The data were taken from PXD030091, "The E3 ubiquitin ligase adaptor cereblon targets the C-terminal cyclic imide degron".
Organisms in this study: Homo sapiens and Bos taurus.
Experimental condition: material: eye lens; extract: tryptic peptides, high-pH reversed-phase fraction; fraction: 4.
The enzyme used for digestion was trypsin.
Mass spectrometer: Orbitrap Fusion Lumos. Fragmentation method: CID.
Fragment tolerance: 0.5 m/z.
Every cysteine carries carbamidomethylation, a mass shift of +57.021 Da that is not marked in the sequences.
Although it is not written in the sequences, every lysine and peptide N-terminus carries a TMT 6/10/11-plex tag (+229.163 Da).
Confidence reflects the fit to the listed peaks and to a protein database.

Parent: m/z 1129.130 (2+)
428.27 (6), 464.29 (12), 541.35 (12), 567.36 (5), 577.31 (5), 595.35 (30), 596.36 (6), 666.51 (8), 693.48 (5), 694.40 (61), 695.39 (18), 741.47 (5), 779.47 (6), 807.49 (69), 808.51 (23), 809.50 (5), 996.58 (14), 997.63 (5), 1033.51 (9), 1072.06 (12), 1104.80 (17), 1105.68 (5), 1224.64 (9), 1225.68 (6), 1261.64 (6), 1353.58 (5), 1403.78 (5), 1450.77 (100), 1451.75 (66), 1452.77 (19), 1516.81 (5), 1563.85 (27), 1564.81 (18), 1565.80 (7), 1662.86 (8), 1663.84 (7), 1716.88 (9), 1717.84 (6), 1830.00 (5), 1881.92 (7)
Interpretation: FSMVLPEVEAALAEIPGVR
Probability: 99%
Molecular formula: C100[13C]4H170N23[15N]O29S | Explained intensity: 88% | Order not shown by the fragments: F1-S2, V8-E9, A13-E14, P16-R19
Assigned peaks:
428.27 → y4
541.35 → y5 +I
741.47 → y7 +AE
996.58 → y10 +AAL
1224.64 → y12 +VE
1353.58 → y13 +E
1450.77 → y14 +P
1563.85 → y15 +L
1662.86 → y16 +V
464.29 → b2 +FS
595.35 → b3 +M
694.40 → b4 +V
807.49 → b5 +L
1033.51 → b7 +PE
1261.64 → b9 +VE
1403.78 → b11 +AA
1516.81 → b12 +L
1716.88 → b14 +AE
1830.00 → b15 +I
577.31 → b3-H2O
567.36 → a3
666.51 → a4
779.47 → a5
596.36 → b3 13C
695.39 → b4 13C
808.51 → b5 13C
997.63 → y10 13C
1225.68 → y12 13C
1451.75 → y14 13C
1564.81 → y15 13C
1663.84 → y16 13C
1717.84 → b14 13C